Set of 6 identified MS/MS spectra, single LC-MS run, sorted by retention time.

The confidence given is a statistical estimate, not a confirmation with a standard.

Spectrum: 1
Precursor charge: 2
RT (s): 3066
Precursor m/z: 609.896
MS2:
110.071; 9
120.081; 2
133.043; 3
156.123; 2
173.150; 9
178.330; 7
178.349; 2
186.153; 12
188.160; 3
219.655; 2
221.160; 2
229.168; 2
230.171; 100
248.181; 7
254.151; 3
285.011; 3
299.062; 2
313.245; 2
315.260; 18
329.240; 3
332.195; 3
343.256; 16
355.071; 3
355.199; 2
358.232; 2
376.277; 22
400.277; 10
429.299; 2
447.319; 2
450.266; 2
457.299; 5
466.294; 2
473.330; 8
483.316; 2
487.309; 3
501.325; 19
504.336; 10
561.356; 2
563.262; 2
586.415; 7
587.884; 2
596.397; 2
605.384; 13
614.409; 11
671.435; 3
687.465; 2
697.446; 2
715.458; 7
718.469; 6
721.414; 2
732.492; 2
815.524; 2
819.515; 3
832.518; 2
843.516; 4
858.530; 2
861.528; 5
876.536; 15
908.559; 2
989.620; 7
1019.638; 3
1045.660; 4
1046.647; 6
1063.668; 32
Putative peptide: [TMT6plex]-LGTLTQK[TMT6plex]
ID confidence: very strong, 99%
Share of listed intensity explained: 63% | Backbone bonds with an ion: 6 of 6 | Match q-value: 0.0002
Fragment matches: 230.171 [whole tag]; 376.277 [y_1]; 501.325 [b_3]; 315.260 [a_1]; 343.256 [b_1]; 876.536 [y_6]; 605.384 [y_3]; 614.409 [b_4]; 504.336 [y_2]; 400.277 [b_2]; 473.330 [a_3]; 715.458 [b_5]; 586.415 [a_4]; 718.469 [y_4]; 843.516 [b_6]; 487.309 [y_2-NH3]; 819.515 [y_5]; 596.397 [b_4-H2O]; 697.446 [b_5-H2O]; 687.465 [a_5]; 483.316 [b_3-H2O]; 858.530 [y_6-H2O]; 815.524 [a_6]

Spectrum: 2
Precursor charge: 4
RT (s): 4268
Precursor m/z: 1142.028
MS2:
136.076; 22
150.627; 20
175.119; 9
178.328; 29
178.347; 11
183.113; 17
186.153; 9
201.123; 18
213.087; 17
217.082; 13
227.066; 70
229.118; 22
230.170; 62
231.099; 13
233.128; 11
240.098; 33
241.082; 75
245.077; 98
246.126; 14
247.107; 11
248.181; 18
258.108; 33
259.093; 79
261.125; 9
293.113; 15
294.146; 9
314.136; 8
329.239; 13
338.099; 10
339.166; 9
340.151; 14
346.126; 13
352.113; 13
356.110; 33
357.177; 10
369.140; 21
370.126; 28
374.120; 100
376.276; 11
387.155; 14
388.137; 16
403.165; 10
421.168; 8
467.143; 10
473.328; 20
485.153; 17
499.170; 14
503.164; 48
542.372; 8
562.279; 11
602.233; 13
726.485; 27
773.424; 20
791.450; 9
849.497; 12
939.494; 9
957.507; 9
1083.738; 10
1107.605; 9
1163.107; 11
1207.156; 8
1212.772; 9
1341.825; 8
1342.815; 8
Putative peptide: [Acetyl]-SDEEVEQVEEQYEEEEEAQEEEEVQEEEK[TMT6plex]PRPK[TMT6plex]
ID confidence: strong, 90%
Share of listed intensity explained: 72% | Backbone bonds with an ion: 13 of 32 | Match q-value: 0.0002
Fragment matches: 374.120 [b_3]; 245.077 [b_2]; 259.093 [EE internal]; 241.082 [EE-H2O internal]; 227.066 [b_2-H2O]; 230.170 [whole tag]; 503.164 [b_4]; 240.098 [EQ-H2O internal]; 356.110 [b_3-H2O]; 258.108 [EQ internal]; 370.126 [EEE-H2O internal]; 726.485 [y_4]; 136.076 [imm(Y)]; 229.118 [EV internal]; 473.328 [y_2]; 201.123 [EV-CO internal]; 485.153 [b_4-H2O]; 388.137 [EEE internal]; 293.113 [YE internal]; 231.099 [EE-CO internal]; 346.126 [a_3]; 217.082 [a_2]; 602.233 [b_5]; 849.497 [y_10^2+]; 376.276 [y_1]; 1163.107 [y_15-NH3^2+]; 357.177 [VEQ internal]; 1083.738 [y_5]; 1107.605 [y_14^2+]; 339.166 [VEQ-H2O internal]; 791.450 [y_9-NH3^2+]; 1212.772 [y_6]; 1341.825 [y_7]; 1207.156 [y_16^2+]; 542.372 [y_5^2+]

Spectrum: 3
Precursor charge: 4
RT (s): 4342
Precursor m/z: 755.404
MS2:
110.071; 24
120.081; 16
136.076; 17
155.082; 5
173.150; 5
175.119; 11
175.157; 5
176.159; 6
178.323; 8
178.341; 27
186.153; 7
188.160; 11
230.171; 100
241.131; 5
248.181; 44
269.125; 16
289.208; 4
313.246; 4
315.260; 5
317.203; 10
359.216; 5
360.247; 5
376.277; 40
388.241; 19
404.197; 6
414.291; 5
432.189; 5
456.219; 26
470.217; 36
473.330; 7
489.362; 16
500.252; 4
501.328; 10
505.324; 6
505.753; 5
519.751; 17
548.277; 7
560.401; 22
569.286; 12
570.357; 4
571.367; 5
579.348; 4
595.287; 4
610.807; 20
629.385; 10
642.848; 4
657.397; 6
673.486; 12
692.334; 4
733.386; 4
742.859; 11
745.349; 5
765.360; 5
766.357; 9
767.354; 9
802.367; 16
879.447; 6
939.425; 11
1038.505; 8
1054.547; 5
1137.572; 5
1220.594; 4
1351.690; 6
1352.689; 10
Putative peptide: [TMT6plex]-EC[Carbamidomethyl]PEGHVVTYTPMAPGNYLIAIK[TMT6plex]
ID confidence: strong, 90%
Share of listed intensity explained: 53% | Backbone bonds with an ion: 10 of 22 | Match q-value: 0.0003
Fragment matches: 230.171 [whole tag]; 376.277 [y_1]; 470.217 [b_6^2+]; 110.071 [imm(H)]; 560.401 [y_3]; 610.807 [b_9-H2O^2+]; 519.751 [b_7^2+]; 136.076 [imm(Y)]; 802.367 [b_5]; 489.362 [y_2]; 269.125 [PGN internal]; 673.486 [y_4]; 569.286 [b_8^2+]; 742.859 [b_11-H2O^2+]; 939.425 [b_6]; 1038.505 [b_7]; 359.216 [b_1]; 745.349 [b_4]; 432.189 [PGNY internal]; 1137.572 [b_8]; 1220.594 [b_9-H2O]; 692.334 [b_10-H2O^2+]

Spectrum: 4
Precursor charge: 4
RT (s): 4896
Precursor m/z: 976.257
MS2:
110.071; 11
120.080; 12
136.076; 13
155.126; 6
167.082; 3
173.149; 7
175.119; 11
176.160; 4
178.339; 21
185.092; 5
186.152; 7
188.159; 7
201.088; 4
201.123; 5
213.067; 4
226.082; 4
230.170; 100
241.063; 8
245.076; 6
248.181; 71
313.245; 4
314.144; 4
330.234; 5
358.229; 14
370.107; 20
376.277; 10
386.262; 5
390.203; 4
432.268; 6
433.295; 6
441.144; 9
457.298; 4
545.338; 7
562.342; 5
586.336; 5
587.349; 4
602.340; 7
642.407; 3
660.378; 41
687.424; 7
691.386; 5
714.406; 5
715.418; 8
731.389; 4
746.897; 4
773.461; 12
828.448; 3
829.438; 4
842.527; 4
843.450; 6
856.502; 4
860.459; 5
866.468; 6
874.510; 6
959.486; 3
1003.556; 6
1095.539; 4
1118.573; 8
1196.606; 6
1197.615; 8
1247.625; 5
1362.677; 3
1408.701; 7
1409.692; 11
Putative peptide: [TMT6plex]-TTIDLTEDENQYSIGNLK[TMT6plex]PDTEYEVSLISR
ID confidence: strong, 90%
Share of listed intensity explained: 40% | Backbone bonds with an ion: 10 of 29 | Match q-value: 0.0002
Fragment matches: 230.170 [whole tag]; 660.378 [b_4]; 136.076 [imm(Y)]; 773.461 [b_5]; 1409.692 [y_12 M+1]; 175.119 [y_1]; 1197.615 [y_10 M+1]; 1118.573 [b_8]; 1408.701 [y_12]; 432.268 [b_2]; 874.510 [b_6]; 1003.556 [b_7]; 1196.606 [y_10]; 1247.625 [b_9]; 856.502 [b_6-H2O]

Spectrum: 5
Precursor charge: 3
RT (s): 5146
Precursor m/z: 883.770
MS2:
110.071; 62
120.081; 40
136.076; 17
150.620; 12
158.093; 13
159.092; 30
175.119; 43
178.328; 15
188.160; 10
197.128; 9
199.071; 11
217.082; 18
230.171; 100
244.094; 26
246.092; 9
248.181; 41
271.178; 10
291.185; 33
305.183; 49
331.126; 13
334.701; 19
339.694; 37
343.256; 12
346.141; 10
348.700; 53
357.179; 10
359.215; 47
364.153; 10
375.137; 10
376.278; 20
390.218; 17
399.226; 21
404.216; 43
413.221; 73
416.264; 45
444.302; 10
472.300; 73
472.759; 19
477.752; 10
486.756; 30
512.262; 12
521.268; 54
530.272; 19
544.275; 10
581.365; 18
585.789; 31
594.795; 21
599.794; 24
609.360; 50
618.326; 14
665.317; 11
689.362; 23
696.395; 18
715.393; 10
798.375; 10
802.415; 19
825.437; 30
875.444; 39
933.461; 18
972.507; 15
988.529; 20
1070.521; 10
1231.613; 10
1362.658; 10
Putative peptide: [TMT6plex]-ELHSEFSEVMNEIWASDQIR
ID confidence: very strong, 99%
Share of listed intensity explained: 77% | Backbone bonds with an ion: 16 of 19 | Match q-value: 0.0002
Fragment matches: 230.171 [whole tag]; 413.221 [b_5^2+]; 472.300 [b_2]; 110.071 [imm(H)]; 521.268 [b_7-H2O^2+]; 348.700 [b_4^2+]; 609.360 [b_3]; 305.183 [b_3^2+]; 359.215 [b_1]; 416.264 [y_3]; 404.216 [b_5-H2O^2+]; 175.119 [y_1]; 120.081 [imm(F)]; 875.444 [y_7]; 339.694 [b_4-H2O^2+]; 585.789 [b_8-H2O^2+]; 825.437 [b_5]; 159.092 [imm(W)]; 486.756 [b_6^2+]; 244.094 [NE internal]; 689.362 [y_6]; 594.795 [b_8^2+]; 988.529 [y_8]; 530.272 [b_7^2+]; 696.395 [b_4]; 581.365 [a_3]; 217.082 [SE internal]; 972.507 [b_6]; 618.326 [y_5]; 158.093 [y_1-NH3]; 331.126 [SDQ internal]; 199.071 [SE-H2O internal]; 364.153 [SEF internal]; 1362.658 [y_11]; 357.179 [NEI internal]; 444.302 [a_2]; 346.141 [SEF-H2O internal]; 271.178 [y_2-NH3]; 477.752 [b_6-H2O^2+]; 375.137 [MNE internal]; 1231.613 [y_10]; 246.092 [MN internal]

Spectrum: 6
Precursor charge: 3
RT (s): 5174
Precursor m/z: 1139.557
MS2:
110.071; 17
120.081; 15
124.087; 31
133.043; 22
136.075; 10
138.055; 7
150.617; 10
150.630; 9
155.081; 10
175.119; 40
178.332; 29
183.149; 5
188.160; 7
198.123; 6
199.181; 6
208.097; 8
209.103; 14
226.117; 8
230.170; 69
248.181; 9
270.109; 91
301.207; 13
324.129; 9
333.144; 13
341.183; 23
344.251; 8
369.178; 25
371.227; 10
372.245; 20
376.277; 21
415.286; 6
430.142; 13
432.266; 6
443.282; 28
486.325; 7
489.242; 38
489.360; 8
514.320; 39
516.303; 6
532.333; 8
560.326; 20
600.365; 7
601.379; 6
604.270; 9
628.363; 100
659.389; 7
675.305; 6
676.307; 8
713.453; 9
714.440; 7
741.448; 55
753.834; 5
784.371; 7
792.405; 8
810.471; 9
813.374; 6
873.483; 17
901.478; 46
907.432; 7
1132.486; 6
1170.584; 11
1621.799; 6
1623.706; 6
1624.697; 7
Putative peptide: [TMT6plex]-AAAANLC[Carbamidomethyl]PGDVILAIDGFGTESMTHADAQDR
ID confidence: strong, 90%
Share of listed intensity explained: 68% | Backbone bonds with an ion: 12 of 30 | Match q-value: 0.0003
Fragment matches: 628.363 [b_5]; 270.109 [PGD internal]; 230.170 [whole tag]; 741.448 [b_6]; 901.478 [b_7]; 175.119 [y_1]; 514.320 [b_4]; 489.242 [y_4]; 443.282 [b_3]; 369.178 [PGDV internal]; 133.043 [imm(C(cam))]; 372.245 [b_2]; 110.071 [imm(H)]; 873.483 [a_7]; 120.081 [imm(F)]; 209.103 [HA internal]; 301.207 [b_1]; 430.142 [C[Carbamidomethyl]PGD internal]; 1170.584 [b_10]; 155.081 [PG internal]; 604.270 [y_5]; 713.453 [a_6]; 324.129 [HAD internal]; 344.251 [a_2]; 600.365 [a_5]; 486.325 [a_4]; 675.305 [y_6]; 415.286 [a_3]

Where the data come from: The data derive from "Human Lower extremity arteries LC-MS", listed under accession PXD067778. Species of origin: Homo sapiens. Digested with trypsin. Acquisition: HCD on TripleTOF 5600.